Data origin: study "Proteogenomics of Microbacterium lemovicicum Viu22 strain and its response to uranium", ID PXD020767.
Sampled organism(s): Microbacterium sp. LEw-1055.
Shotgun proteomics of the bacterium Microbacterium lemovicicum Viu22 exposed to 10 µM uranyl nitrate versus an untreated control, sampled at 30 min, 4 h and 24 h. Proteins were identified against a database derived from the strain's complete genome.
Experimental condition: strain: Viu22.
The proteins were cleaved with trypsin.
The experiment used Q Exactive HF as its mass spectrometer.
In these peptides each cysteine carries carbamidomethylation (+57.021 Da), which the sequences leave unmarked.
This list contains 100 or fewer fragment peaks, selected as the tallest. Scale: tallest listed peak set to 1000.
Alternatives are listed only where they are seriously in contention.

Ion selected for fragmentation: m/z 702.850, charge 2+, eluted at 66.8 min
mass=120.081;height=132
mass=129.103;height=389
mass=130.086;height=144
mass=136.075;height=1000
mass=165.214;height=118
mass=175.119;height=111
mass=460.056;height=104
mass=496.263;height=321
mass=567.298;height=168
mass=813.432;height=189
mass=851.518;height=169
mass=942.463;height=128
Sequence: ADYLEFVAPHSR (good, 90%)
Monoisotopic mass: 1403.6834 Da
Matched intensity: 65%
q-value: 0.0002
Neutral mass: 1403.685 Da
Ion assignments:
- 120.08: Imm-F
- 136.08: Imm-Y
- 175.12: y1
- 496.26: y4
- 567.30: y5
- 813.43: y7